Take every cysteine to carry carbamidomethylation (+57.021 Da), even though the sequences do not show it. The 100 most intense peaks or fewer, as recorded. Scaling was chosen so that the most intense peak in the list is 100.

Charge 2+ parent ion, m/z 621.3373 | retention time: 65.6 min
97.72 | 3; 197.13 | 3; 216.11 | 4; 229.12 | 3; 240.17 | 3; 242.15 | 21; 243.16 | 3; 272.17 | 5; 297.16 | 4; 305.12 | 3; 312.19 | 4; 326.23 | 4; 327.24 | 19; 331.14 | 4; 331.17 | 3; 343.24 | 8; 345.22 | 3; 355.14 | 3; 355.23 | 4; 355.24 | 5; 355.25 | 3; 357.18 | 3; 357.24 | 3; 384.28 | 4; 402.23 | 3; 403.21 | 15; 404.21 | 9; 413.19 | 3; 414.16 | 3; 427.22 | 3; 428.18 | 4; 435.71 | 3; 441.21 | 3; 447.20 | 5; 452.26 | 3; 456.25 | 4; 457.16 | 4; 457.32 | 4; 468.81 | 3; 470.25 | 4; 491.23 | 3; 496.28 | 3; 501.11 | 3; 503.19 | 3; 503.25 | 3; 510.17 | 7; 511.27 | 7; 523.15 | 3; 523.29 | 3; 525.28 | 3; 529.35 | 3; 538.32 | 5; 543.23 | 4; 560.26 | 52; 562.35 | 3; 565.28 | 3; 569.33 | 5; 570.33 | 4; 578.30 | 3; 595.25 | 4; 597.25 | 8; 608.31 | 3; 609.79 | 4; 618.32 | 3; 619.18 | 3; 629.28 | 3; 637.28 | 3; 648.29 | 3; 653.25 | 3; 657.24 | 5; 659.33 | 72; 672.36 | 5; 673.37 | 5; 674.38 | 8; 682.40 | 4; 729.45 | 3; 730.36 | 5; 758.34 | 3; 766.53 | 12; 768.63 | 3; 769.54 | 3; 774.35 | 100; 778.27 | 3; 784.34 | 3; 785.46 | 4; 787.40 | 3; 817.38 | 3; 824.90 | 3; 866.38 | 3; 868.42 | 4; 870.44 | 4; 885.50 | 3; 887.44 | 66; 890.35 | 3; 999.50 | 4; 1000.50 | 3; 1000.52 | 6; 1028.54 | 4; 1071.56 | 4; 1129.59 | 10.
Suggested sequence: IGAILDVGCAPR
Chance of being right: 0.99
Mods: only the fixed ones
Calculated mass: 1240.6598 Da
Intensity explained: 51%
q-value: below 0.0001
Source protein: Importin subunit alpha-2 (imp1, O94374)
Residues: 283-294
Residues whose order the peaks leave open: I1-G2, C9-A10, P11-R12
Annotation:
y7 774.35
y6 659.33
y8 887.44
y5 560.26
b3 242.15
a4 327.24
y9 1000.52
b4 355.24
y2 272.17
y5-NH3 543.23
y10 1071.56
y8-NH3++ 435.71
y4 503.25

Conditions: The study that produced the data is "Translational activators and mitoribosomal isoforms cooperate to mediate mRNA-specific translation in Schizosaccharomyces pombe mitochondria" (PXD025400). Species: Schizosaccharomyces pombe 927. The study identifies translational activators (Cbp7, Cbp8) and partners controlling Cytb and Cox1 synthesis in fission yeast mitochondria. cMyc-tagged Cbp7, Mrh5 and Ppr4 were immunoprecipitated from mitochondrial extracts, with an untagged wild type as control, and co-purifying proteins were identified by LC-MS/MS. Conditions of this sample: material: mitochondria; extract: anti-cMyc immunoprecipitate. Enzyme used for proteolysis: trypsin. The data come from timsTOF Pro.